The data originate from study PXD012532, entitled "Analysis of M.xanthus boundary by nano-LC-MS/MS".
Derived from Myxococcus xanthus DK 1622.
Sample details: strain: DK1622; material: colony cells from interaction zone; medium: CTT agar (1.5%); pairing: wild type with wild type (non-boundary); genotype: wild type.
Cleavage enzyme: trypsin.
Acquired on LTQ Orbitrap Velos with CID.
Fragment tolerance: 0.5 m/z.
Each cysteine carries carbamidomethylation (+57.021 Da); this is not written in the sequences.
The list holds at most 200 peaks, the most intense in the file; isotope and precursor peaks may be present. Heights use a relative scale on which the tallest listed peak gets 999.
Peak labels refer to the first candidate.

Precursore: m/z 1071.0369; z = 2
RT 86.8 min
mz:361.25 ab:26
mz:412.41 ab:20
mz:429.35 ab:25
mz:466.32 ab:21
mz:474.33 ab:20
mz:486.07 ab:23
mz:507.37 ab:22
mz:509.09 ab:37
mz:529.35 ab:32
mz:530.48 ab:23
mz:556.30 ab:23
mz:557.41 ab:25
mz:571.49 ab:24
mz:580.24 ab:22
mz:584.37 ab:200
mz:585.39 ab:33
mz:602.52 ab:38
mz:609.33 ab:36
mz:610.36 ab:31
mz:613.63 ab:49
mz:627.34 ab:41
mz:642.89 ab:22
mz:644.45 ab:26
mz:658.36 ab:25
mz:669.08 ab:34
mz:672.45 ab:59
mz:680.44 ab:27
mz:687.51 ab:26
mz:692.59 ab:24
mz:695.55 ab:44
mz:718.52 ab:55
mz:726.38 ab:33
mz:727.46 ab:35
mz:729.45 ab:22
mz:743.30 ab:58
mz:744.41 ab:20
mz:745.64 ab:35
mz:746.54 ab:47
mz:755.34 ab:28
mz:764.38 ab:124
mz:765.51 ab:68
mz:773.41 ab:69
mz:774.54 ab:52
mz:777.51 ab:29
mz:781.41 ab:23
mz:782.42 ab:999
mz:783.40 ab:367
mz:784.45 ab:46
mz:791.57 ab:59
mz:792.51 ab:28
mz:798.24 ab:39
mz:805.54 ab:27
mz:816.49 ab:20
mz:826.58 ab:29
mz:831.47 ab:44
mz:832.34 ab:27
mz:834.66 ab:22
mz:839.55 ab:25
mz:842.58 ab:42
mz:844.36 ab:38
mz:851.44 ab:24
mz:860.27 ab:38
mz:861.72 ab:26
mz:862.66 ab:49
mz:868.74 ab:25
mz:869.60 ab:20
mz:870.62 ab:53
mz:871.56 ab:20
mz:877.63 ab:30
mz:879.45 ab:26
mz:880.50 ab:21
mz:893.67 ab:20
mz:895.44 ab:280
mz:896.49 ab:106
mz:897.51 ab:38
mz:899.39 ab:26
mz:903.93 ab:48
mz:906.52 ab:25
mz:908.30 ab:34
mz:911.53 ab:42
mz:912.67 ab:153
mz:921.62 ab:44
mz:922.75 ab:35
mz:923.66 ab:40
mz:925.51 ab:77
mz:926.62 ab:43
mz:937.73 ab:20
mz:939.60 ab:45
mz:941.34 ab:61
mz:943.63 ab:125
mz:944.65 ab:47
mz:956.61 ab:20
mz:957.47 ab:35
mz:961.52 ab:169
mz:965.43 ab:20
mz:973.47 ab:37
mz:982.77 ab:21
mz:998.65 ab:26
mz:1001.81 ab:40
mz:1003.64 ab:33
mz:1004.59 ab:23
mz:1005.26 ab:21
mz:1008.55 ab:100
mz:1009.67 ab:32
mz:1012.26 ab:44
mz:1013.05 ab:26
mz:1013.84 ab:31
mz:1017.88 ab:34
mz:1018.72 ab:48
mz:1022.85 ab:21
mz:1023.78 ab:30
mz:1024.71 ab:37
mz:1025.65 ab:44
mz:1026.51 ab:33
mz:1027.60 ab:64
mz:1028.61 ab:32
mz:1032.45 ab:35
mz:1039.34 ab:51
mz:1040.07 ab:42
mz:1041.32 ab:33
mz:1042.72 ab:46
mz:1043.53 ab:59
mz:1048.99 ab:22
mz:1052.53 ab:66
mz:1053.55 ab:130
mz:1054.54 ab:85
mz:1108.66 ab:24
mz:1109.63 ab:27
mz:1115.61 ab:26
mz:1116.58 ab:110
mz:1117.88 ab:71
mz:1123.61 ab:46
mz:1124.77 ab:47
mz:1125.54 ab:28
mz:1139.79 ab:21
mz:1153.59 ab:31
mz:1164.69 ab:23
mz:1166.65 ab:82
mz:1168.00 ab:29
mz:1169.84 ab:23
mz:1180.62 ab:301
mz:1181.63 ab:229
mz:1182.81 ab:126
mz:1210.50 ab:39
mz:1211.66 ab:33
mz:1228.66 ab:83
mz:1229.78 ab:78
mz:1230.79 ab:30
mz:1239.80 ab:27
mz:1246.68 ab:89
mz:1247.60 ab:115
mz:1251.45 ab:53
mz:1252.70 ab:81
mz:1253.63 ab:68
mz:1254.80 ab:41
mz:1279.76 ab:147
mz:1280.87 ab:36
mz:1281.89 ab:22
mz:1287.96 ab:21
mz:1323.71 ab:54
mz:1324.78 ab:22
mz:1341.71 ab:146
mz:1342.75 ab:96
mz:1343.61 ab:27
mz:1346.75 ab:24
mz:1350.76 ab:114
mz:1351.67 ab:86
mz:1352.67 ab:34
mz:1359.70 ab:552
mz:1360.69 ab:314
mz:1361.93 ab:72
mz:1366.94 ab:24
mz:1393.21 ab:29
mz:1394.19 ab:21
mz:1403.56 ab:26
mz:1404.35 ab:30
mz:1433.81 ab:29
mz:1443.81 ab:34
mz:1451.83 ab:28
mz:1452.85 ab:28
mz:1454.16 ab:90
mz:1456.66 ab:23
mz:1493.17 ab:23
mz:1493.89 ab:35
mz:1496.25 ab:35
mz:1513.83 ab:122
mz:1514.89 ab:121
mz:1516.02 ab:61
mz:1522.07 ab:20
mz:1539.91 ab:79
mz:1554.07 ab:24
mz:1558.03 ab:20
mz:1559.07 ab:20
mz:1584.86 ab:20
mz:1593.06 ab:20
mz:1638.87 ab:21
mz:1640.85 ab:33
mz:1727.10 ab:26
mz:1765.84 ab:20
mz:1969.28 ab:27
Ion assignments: 529.35 [b5]; 584.37 [y5]; 585.39 [y5 isotope]; 764.38 [y7-H2O]; 765.51 [y7-H2O isotope]; 773.41 [b7-H2O]; 782.42 [y7]; 783.40 [y7 isotope]; 844.36 [b8-H2O]; 895.44 [y8]; 896.49 [y8 isotope]; 912.67 [y17++]; 943.63 [b9-H2O]; 944.65 [b9-H2O isotope]; 961.52 [b9]; 1008.55 [y9]; 1009.67 [y9 isotope]; 1115.61 [b11-H2O]; 1116.58 [b11-NH3]; 1123.61 [y10]; 1180.62 [y11]; 1181.63 [y11 isotope]; 1228.66 [b12-H2O]; 1229.78 [b12-H2O isotope]; 1246.68 [b12]; 1279.76 [y12]; 1280.87 [y12 isotope]; 1341.71 [b13-H2O]; 1342.75 [b13-H2O isotope]; 1350.76 [y13]; 1351.67 [y13 isotope]; 1359.70 [b13]; 1360.69 [b13 isotope]; 1513.83 [y14]; 1514.89 [y14 isotope]; 1539.91 [b15-H2O]
Call: TSEPNVYAVGDIIPTPM[+15.9949]LAH
Estimated probability: 90%
Modifications: oxidation on M17
Elemental formula: C95H149N23O31S
Precursor error: +3.8 ppm
Bonds covered: 11 of 19
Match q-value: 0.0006
Taxon: Myxococcus xanthus
Order taken from the database: T1-E3, P4-N5, P14-T15, P16-H20